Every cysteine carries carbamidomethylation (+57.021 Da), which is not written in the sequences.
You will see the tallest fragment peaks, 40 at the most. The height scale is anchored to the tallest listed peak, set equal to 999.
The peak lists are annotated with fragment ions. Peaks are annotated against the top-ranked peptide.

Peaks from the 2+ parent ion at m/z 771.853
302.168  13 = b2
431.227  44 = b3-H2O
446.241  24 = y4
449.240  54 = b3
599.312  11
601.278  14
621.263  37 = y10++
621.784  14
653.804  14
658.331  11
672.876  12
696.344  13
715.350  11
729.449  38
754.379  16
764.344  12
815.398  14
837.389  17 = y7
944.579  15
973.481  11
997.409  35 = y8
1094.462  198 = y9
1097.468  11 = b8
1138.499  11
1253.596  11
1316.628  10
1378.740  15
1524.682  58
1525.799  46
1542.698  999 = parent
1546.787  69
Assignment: K[+86.0368]SFPCFDEPAMK - low, 40%

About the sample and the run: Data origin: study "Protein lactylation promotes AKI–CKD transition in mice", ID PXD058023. Species of origin: Mus musculus. Experimental condition: material: kidney. Digested with trypsin. Instrument of acquisition: timsTOF Pro. Multiply charged fragments may be listed at their singly charged m/z, since the data were charge-deconvoluted.